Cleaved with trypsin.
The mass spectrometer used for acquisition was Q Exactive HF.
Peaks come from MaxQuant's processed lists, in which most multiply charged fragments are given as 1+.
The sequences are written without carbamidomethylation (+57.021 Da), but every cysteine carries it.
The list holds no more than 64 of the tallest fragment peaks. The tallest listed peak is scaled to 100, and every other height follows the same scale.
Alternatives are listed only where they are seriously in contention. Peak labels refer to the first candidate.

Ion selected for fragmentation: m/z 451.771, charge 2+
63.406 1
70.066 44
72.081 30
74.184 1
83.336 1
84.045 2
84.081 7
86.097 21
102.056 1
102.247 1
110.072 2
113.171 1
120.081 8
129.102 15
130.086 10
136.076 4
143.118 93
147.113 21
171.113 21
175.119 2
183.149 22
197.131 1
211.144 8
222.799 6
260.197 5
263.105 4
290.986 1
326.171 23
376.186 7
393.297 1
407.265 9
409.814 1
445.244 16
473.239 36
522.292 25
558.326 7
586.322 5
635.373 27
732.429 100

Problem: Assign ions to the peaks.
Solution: 70.066: P immonium, 72.081: V immonium, 84.081: K-NH3 immonium, 86.097: L/I immonium, 120.081: F immonium, 129.102: y1-H2O, 130.086: y1-NH3, 143.118: a2, 147.113: y1, 171.113: b2, 183.149: int. PL-CO, 197.131: int. VP, 211.144: int. PL, 260.197: y2, 263.105: int. DF, 326.171: int. PLD, 376.186: int. LDF, 407.265: y3, 473.239: int. PLDF, 522.292: y4, 586.322: int. PLDFI, 635.373: y5, 732.429: y6

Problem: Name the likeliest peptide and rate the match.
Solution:
#1 AVPLDFIK | firm, 99%

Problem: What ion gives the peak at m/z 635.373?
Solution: Ion y5 is the peak at m/z 635.373: the last 5 residues (LDFIK), charge 1+.

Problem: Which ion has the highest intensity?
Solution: What appears at m/z 732.429 is y6, namely the last 6 residues (PLDFIK), charge 1+.